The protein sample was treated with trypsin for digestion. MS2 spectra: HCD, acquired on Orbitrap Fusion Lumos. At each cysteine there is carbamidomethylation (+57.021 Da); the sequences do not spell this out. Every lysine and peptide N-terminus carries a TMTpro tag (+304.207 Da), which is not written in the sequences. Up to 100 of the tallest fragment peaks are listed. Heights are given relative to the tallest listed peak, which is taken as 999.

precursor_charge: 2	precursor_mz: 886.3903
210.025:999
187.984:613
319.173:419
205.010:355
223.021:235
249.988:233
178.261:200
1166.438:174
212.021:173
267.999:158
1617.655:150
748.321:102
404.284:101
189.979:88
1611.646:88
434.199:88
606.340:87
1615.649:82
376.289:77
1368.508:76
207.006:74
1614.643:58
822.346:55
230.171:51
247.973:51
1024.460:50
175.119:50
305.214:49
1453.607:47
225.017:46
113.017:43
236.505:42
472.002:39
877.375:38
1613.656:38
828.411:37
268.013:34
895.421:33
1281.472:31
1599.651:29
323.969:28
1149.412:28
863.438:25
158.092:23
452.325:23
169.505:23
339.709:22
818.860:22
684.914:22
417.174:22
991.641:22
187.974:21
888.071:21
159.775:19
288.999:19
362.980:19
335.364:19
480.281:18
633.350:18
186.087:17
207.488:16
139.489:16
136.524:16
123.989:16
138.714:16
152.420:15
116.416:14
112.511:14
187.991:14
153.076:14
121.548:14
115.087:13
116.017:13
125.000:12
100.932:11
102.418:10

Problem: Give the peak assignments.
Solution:
y1 +R 175.119
y3 +GS 319.173
y4 +D 434.199
y7 +GQE 748.321
y8 +E 877.375
y10 +CE 1166.438
y11 +D 1281.472
y12 +S 1368.508
b1 +V 404.284
b3 +SD 606.340
b5 +CE 895.421
b6 +E 1024.460
b10 1453.607
y1-NH3 158.092
y4-NH3 417.174
y10-NH3 1149.412
a1 376.289
whole tag 305.214

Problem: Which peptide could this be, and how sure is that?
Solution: VSDCEEGQEDGSR 0.99

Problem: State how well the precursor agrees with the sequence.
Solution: Calculated m/z: 886.3898; error: +0.5 ppm.